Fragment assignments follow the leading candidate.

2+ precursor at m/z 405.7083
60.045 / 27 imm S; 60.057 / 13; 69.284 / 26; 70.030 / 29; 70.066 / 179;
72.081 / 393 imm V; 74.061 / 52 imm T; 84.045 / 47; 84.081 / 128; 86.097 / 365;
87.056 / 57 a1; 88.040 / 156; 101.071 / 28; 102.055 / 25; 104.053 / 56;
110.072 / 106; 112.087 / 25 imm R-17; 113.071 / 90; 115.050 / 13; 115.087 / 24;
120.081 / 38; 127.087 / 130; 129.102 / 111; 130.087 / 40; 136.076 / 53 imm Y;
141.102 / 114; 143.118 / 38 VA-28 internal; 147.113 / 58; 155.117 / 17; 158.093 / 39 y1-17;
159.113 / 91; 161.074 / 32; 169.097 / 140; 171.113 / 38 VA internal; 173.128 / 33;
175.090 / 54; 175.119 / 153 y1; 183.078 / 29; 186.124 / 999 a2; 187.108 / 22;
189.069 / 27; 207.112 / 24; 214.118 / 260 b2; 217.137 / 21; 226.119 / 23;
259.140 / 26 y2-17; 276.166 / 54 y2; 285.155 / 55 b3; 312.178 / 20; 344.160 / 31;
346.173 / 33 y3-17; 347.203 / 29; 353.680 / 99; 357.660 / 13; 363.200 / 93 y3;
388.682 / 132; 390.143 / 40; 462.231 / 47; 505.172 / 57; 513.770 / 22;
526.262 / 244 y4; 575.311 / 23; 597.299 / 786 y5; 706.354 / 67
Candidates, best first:
#1 NVAYSTR - 98%
Modifications: none | Elemental formula: C34H55N11O12 | Monoisotopic mass: 809.4032 Da | Mass error: -1.4 ppm | Backbone bonds with an ion: 5 of 6 | Observed mass: 809.402 Da | Peptide ends: one end was not made by the enzyme | Residues the ladder does not order: N1-V2

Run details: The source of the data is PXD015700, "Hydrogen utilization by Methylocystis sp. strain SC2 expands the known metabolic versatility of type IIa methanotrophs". Species sampled: Methylocystis hydrogenophila. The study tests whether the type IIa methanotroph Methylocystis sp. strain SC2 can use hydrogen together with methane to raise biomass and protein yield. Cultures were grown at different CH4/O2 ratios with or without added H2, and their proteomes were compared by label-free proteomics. Conditions of this sample: strain: SC2; material: cells. Digestion was done with trypsin. Tandem mass spectra were obtained on Q Exactive.